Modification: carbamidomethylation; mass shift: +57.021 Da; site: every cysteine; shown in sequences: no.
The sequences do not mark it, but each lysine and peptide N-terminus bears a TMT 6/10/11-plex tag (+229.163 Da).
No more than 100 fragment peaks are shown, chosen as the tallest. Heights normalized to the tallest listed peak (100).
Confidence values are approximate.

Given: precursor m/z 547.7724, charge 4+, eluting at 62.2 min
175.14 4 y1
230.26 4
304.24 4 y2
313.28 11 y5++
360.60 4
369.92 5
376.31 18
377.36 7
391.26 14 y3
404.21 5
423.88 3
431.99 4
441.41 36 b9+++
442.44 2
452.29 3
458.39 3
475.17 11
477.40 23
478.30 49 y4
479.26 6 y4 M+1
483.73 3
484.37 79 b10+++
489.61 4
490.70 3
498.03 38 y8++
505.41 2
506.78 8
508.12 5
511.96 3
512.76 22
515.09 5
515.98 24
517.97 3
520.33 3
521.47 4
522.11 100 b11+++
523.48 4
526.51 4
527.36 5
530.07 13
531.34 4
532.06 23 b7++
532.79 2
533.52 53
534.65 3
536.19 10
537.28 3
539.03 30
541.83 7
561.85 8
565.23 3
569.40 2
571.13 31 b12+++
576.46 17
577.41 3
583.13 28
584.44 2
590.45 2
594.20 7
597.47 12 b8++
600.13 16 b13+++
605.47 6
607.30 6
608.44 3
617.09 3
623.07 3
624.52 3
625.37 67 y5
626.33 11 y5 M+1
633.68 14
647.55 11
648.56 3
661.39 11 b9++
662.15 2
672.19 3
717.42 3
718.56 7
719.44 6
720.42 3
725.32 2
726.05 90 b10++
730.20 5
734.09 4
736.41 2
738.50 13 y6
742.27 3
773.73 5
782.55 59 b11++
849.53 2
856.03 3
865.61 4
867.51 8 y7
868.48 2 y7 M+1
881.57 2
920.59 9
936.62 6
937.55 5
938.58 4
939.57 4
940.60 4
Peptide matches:
- LEHHSTQMQELFSSER 99%
Elemental formula: C90[13C]4H147N26[15N]O31S; Precursor mass error: +1.1 ppm; Intensity explained: 56%; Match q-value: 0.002; Protein match: Kinesin-like protein KIF15 (KIF15, Q9NS87); Location: 750-765; Stretches of unproven order: L1-Q7

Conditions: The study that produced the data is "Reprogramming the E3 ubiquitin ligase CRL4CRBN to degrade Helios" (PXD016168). Source species: Homo sapiens. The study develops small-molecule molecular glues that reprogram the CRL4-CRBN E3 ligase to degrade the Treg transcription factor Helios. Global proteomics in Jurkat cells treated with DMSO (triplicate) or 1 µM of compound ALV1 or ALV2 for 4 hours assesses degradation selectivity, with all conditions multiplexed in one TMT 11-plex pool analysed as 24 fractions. The sample: run type: fraction series; strain: Jurkat; material: cells; health: T-cell acute lymphoblastic leukemia cell line; time: 4 hours; tmt channels: vehicle (DMSO) x3, ALV1 1 µM, ALV2 1 µM; fraction: 19. The protease here was trypsin. Fragmentation by CID; spectra measured on Orbitrap Fusion Lumos. Low-resolution MS/MS; allow 0.5 m/z on fragment masses.